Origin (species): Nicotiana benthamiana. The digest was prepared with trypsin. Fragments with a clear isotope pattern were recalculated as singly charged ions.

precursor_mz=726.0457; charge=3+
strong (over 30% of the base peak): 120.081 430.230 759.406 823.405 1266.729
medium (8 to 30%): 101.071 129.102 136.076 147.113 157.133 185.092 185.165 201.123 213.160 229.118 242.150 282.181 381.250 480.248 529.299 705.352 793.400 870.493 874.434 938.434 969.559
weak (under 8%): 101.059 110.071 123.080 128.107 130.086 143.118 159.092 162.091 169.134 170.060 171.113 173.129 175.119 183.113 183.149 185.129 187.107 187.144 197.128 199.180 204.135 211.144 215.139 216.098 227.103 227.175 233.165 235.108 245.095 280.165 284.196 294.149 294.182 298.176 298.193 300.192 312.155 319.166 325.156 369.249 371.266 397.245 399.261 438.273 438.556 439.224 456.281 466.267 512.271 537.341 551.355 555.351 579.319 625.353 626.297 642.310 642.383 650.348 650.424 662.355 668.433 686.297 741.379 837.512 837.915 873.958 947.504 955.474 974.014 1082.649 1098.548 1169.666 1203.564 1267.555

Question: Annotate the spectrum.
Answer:
mz,ion
147.113,y1
294.149,y2
480.248,y4
579.319,y5
823.405,y7
938.434,y8
1267.555,y11
213.160,b2
300.192,b3
399.261,b4
555.351,b6
668.433,b7
129.102,y1-H2O
130.086,y1-NH3
662.355,y6-CH4SO
759.406,y7-CH4SO
874.434,y8-CH4SO
1203.564,y11-CH4SO
282.181,b3-H2O
381.250,b4-H2O
537.341,b6-H2O
650.424,b7-H2O
185.165,a2
371.266,a4
284.196,GLL internal
312.155,VDP internal
369.249,VVGL internal
101.071,imm(Q)

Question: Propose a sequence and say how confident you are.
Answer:
- VLSVVGLLQDDVDPM(ox)VSVM(ox)K (very high, 98%)

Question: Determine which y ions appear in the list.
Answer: y1, y2, y4, y5, y7, y8 and y11.

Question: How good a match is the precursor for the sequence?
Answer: Since the calculated m/z is 726.0462, the error works out to -0.7 ppm.

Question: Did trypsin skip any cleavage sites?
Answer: No site was missed.